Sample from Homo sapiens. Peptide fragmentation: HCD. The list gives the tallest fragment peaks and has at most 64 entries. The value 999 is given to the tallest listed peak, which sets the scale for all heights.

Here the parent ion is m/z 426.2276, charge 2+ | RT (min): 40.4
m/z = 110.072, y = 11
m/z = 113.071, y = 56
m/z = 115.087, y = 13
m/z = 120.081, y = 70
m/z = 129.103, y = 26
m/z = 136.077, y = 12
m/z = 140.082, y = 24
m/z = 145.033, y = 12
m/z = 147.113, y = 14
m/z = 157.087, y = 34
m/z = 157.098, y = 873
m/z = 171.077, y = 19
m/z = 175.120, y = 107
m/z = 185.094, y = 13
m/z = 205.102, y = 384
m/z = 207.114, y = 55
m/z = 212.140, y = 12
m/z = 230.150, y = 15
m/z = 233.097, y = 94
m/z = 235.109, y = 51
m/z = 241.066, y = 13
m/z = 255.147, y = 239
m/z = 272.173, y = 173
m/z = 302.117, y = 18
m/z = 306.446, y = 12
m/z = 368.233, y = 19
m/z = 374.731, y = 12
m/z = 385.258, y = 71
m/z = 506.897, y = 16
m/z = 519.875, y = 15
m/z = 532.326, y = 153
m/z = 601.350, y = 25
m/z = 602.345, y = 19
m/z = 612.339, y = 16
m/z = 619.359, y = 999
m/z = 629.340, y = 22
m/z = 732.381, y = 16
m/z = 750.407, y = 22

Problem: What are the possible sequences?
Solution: TMSFLPR (prob. 0.99)

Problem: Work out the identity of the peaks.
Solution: {"120.081": "imm. F", "175.120": "y1", "205.102": "a2", "207.114": "internal SF-CO", "233.097": "b2", "235.109": "internal SF", "255.147": "y2-NH3", "272.173": "y2", "302.117": "b3-H2O", "368.233": "y3-NH3", "385.258": "y3", "532.326": "y4", "601.350": "y5-H2O", "619.359": "y5", "750.407": "y6"}

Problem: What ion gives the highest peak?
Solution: The peak at m/z 619.359 is assigned to y5, which represents the last 5 residues (SFLPR), charge 1+.

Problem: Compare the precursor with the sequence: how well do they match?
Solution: The calculated m/z equals 426.2258; accordingly, the error equals +4.2 ppm.

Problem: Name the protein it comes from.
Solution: Cytochrome P450 2A13 (CYP2A13, Q16696), residues 488 to 494; number of other genes with the same peptide: 2.